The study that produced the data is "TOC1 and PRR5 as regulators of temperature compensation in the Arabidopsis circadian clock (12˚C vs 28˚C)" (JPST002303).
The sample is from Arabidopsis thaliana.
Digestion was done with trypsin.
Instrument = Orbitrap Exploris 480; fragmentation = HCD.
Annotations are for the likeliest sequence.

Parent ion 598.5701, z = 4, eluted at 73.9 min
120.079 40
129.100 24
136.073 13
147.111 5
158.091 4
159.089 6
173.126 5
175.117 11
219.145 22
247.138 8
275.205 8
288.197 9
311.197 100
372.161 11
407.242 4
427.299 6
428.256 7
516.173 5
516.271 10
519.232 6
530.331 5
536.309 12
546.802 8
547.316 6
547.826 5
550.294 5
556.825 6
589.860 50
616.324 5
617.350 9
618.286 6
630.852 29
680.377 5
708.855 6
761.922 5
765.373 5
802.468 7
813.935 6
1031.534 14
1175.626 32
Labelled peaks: Imm-F = 120.08, Imm-Y = 136.07, y1-NH3 = 158.09, y1 = 175.12, a2 = 219.15, b2 = 247.14, y2 = 288.20, internal YAH = 372.16, y10²⁺ = 516.27, internal YAHF = 519.23, y4 = 530.33, y12²⁺ = 616.32, y5 = 617.35, b5 = 618.29, y14²⁺ = 708.86, b6 = 765.37, y7 = 802.47, y16²⁺ = 813.94, y10 = 1031.53
Best hit: FVYAHFPINASIGGDGKSIEIR
Probability: 0.90
Elemental formula: C110H167N29O31
Calculated mass: 2390.2383 Da
Matched intensity: 37%
Cleavages seen: 11 of 21
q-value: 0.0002